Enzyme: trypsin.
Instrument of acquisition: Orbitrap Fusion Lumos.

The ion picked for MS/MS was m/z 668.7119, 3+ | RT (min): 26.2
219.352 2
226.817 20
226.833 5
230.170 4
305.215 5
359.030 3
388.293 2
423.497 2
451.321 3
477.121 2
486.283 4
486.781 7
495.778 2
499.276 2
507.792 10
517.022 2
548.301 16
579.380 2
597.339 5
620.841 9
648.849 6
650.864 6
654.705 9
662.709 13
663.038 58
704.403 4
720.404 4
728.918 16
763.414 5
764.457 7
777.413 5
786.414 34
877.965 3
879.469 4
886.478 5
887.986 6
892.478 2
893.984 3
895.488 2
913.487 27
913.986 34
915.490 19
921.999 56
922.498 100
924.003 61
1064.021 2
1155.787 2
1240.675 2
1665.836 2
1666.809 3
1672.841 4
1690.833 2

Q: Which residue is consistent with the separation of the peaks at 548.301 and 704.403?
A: The gap comes to 156.102. The residue that fits is arginine (R), residue mass 156.101.

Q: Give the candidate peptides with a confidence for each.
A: (tmtpro)-QDRGPRPEGQQK(tmtpro) [confident]

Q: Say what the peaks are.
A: 305.215: tag ion; 451.321: y1; 486.283: y10(3+); 486.781: y6-18(2+); 495.778: y6(2+); 499.276: b6-17(2+); 507.792: b6(2+); 548.301: b2; 579.380: y2; 620.841: b8(2+); 650.864: y9(2+); 662.709: prec-18(3+); 663.038: prec-17(3+); 704.403: b3; 720.404: y10-17(2+); 728.918: y10(2+); 764.457: y4; 777.413: b11(2+); 1240.675: b8